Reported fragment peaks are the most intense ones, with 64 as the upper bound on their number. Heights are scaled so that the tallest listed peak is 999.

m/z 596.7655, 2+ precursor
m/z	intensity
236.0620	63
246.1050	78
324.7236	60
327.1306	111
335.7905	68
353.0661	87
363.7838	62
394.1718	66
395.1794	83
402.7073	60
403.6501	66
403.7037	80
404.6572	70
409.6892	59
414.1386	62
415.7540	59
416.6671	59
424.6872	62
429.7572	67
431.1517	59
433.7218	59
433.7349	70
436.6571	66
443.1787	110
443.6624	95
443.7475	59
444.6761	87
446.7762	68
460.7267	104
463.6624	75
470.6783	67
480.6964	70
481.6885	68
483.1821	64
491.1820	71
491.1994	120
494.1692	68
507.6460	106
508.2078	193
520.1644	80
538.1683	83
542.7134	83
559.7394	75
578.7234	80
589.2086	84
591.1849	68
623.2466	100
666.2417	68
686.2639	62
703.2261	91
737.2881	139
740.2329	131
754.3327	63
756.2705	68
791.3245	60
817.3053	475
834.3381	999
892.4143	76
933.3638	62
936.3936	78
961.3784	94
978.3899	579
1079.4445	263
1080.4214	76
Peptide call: ITGSPNDNSC[Carbamidomethyl]K (very strong)
Mods: carbamidomethylation on C10; Mass error: -2.1 ppm; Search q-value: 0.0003
Marked peaks: int. PND (327.1306), y3 (394.1718), int. NDNS (431.1517), y9-H2O^2 (480.6964), y4-NH3 (491.1994), y5 (623.2466), y6 (737.2881), y7-NH3 (817.3053), y7 (834.3381), y9-NH3 (961.3784), y9 (978.3899), y10 (1079.4445)

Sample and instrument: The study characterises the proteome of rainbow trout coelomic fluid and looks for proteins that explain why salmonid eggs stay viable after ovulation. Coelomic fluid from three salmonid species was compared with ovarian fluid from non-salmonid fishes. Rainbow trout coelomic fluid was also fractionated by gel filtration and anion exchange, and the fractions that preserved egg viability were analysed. Enzyme: trypsin. Spectra were acquired on timsTOF Pro.